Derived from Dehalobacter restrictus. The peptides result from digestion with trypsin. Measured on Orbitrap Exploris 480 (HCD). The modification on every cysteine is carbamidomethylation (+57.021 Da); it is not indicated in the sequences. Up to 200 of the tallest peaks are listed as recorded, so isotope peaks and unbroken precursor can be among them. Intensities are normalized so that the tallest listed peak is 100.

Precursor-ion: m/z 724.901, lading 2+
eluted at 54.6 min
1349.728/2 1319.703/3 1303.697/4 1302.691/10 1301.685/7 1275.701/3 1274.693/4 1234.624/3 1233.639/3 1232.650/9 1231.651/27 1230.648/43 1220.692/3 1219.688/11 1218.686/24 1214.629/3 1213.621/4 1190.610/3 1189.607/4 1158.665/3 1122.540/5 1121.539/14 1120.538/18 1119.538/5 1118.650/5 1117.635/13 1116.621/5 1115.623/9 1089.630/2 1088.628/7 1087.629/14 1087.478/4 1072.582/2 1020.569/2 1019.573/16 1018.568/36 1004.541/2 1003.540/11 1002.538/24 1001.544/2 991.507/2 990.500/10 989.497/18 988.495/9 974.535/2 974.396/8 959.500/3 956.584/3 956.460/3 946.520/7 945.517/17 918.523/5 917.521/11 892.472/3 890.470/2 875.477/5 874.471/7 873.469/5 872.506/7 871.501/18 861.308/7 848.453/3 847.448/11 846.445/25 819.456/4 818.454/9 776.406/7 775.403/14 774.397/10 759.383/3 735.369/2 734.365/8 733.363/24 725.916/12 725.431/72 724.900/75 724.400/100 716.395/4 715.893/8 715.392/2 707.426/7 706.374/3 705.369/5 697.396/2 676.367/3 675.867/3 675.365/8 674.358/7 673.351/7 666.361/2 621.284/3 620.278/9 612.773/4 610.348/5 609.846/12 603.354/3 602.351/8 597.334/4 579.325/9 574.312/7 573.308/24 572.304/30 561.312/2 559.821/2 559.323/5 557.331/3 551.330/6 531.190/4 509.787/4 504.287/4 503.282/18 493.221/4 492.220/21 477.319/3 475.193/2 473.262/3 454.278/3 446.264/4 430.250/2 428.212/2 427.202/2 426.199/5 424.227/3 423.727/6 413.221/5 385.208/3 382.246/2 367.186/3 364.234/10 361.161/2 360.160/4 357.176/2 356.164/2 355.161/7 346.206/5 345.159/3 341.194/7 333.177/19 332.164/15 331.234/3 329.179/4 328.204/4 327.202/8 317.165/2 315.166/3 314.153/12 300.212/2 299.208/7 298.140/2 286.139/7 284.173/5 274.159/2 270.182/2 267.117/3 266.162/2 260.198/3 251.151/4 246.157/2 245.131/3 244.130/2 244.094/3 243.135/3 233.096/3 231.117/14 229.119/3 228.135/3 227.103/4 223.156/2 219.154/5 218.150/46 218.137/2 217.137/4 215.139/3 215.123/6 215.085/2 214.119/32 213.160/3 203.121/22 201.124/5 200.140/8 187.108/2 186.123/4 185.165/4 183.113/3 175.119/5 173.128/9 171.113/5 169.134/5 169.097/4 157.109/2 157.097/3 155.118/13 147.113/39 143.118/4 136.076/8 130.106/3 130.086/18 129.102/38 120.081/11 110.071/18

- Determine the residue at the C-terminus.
  Lysine (K).

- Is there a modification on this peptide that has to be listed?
  No reportable modification.

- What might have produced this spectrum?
  1. VMTVFGTRPEAIK, probability 0.98

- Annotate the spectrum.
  [(120.081, "immonium F"), (129.102, "y1-H2O"), (130.086, "y1-NH3"), (130.106, "y1-H2O isotope"), (147.113, "y1"), (203.121, "a2"), (231.117, "b2"), (260.198, "y2"), (298.140, "PEA internal"), (314.153, "b3-H2O"), (331.234, "y3"), (332.164, "b3"), (413.221, "b4-H2O"), (509.787, "y9++"), (557.331, "y5"), (559.323, "y10++"), (559.821, "y10++ isotope"), (609.846, "y11++"), (610.348, "y11++ isotope"), (666.361, "y12-H2O++"), (675.365, "y12++"), (675.867, "y12++ isotope"), (676.367, "y12++ 2nd isotope"), (715.893, "p-H2O++"), (716.395, "p-H2O++ isotope"), (724.900, "p++"), (871.501, "y8"), (872.506, "y8 isotope"), (892.472, "b8"), (1001.544, "y9-NH3"), (1018.568, "y9"), (1019.573, "y9 isotope"), (1020.569, "y9 2nd isotope"), (1117.635, "y10"), (1189.607, "b11"), (1190.610, "b11 isotope"), (1218.686, "y11"), (1219.688, "y11 isotope"), (1220.692, "y11 2nd isotope"), (1274.693, "a12"), (1275.701, "a12 isotope"), (1302.691, "b12"), (1303.697, "b12 isotope"), (1349.728, "y12")]
Probable co-eluting peptide: RYGDQIIVGIDAK [z=2] - y2 218.150, y3 333.177, y4 446.264, b4 492.220, y5 503.282, y6 602.351, b5 620.278, b6 733.363, b7 846.445, b8 945.517, y9 956.584, b9 1002.538, b10 1115.623, b11 1230.648, b12 1301.685